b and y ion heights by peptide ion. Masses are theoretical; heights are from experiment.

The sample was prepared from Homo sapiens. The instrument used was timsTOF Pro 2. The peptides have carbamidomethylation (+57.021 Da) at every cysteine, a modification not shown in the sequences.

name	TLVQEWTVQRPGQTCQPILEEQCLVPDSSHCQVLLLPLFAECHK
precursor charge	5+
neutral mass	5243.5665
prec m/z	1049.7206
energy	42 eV
(1505.217, 125) [y25++]
(1497.744, 375) [b25++]
(1376.174, 513) [y23++]
(1340.740, 788) [y11]
(1312.145, 275) [y22++]
(1241.664, 562) [b10]
(1232.130, 612) [y21++]
(1175.588, 150) [y20++]
(1126.054, 750) [y19++]
(1118.581, 500) [b19++]
(1114.571, 250) [y9]
(1001.487, 262) [y8]
(957.504, 450) [b8]
(858.436, 562) [b7]
(791.350, 550) [y6]
(757.388, 325) [b6]
(644.282, 850) [y5]
(621.336, 250) [b10++]
(614.331, 275) [y10++]
(573.245, 625) [y4]
(571.309, 700) [b5]
(557.789, 525) [y9++]
(501.247, 1000) [y8++]
(314.207, 375) [b3]

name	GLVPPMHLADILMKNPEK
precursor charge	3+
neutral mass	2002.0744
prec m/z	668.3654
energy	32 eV
(1087.582, 279) [y9]
(916.992, 1000) [y16++]
(867.458, 279) [y15++]
(746.387, 570) [y6]
(615.346, 442) [y5]
(487.251, 244) [y4]
(430.239, 349) [y7++]
(373.697, 337) [y6++]
(373.208, 349) [y3]
(270.181, 558) [b3]

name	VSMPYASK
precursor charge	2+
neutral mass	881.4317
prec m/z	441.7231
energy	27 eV
(783.371, 312) [y7]
(696.339, 193) [y6]
(565.298, 1000) [y5]
(468.245, 307) [y4]
(415.201, 142) [b4]
(305.182, 261) [y3]
(234.145, 210) [y2]

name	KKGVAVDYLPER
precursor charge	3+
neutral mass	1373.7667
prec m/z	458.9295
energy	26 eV
(974.567, 258) [b9]
(891.457, 148) [y7]
(861.483, 698) [b8]
(792.389, 335) [y6]
(698.420, 253) [b7]
(677.362, 247) [y5]
(583.393, 55) [b6]
(514.298, 132) [y4]
(484.324, 110) [b5]
(401.214, 1000) [y3]
(349.713, 275) [b7++]
(304.162, 198) [y2]
(292.200, 330) [b6++]

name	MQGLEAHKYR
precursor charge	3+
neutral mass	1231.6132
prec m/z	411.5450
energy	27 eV
(973.521, 269) [y8]
(916.500, 308) [y7]
(803.416, 474) [y6]
(674.373, 564) [y5]
(603.336, 1000) [y4]
(559.254, 269) [b5]
(487.264, 692) [y8++]
(466.277, 513) [y3]
(458.754, 141) [y7++]
(448.226, 308) [b8++]
(430.212, 141) [b4]
(402.212, 731) [y6++]
(338.182, 603) [y2]
(337.690, 603) [y5++]
(302.172, 782) [y4++]